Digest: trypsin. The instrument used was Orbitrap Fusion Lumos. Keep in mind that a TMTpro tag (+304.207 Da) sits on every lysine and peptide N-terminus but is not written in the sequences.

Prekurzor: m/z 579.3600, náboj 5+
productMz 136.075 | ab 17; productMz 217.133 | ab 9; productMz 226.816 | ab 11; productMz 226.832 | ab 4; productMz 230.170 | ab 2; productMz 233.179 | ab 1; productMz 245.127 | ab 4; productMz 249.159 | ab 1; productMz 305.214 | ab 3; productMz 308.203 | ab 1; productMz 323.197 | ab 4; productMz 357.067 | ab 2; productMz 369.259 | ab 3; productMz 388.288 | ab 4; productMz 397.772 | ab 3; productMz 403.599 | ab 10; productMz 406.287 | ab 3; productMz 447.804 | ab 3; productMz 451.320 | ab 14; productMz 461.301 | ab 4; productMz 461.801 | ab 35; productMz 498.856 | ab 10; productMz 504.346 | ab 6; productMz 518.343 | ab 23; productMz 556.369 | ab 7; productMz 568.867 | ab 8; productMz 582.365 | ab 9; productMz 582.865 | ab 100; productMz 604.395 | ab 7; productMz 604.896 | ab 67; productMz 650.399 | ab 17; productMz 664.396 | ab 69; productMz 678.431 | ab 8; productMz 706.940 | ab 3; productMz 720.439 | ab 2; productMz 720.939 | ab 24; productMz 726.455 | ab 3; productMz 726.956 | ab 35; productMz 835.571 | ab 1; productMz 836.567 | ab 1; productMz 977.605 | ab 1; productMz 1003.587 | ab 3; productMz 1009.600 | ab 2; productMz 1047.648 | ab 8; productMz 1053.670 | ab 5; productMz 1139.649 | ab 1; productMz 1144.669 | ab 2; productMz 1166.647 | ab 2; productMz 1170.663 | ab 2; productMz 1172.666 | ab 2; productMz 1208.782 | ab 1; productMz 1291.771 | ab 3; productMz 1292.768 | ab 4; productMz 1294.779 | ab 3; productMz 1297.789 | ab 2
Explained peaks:
y1 451.320
y3++ 498.856
y4++ 556.369
y5 1208.782
y5++ 604.896
y5+++ 403.599
y6++ 678.431
y7++ 726.956
b1++ 369.259
b2++ 397.772
b3++ 461.801
b4++ 518.343
b5++ 582.865
b6++ 664.396
b7++ 720.939
internal PF-CO 217.133
internal PF 245.127
immonium Y 136.075
intact tag 305.214
Proposed sequence: KGQIEYIPFPDKLK
Reliability: 0.99
Runners-up: none found
Chemical formula: C112[13C]28H226N22[15N]8O33
Calculated monoisotopic mass: 2891.7631 Da
Backbone bonds with an ion: 12 of 13
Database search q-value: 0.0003
Residues the ladder does not order: K12-L13